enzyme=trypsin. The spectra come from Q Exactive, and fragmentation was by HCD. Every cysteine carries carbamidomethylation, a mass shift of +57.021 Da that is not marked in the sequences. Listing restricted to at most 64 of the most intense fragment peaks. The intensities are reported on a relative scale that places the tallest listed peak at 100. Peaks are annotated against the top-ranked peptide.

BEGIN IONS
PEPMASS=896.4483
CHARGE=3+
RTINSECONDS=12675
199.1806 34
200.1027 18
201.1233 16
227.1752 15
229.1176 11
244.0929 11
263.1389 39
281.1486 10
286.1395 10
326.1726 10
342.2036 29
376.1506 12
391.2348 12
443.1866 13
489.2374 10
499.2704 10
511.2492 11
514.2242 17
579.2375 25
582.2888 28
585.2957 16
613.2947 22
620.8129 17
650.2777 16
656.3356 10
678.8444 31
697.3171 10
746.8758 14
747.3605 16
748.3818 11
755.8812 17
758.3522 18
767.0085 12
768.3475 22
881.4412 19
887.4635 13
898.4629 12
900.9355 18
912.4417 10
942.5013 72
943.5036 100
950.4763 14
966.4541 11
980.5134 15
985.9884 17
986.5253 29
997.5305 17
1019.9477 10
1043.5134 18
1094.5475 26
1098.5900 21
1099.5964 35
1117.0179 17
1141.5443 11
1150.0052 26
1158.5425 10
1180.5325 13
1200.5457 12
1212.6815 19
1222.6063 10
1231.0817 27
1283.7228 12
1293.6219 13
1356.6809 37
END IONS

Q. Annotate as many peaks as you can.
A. y2 +PF at 263.14, y3 +K at 391.23, y6 +EID at 748.38, y11 at 1356.68, y11^2 at 678.84, y15^2 at 900.94, y16^2 +V at 950.48, y17^2 +A at 985.99, y18^2 +D at 1043.51, y19^2 +M(+15.99) at 1117.02, y21^2 +DL at 1231.08, b2 +IL at 227.18, b3 +D at 342.20, b8 at 887.46, y4-NH3 at 489.24, b11-H2O at 1200.55, a2 at 199.18, internal-DAV at 286.14

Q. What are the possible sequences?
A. ILDLM(+15.99)DAVDESIPEPEREIDKPF
Assignment confidence: almost certain
Alternative assignments: none

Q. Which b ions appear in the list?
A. b2, b3 and b8.

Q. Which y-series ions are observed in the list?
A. y2, y3, y6, y11, y15, y16, y17, y18, y19 and y21.

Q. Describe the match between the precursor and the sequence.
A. The deviation from the calculated m/z of 896.4422 is +6.8 ppm.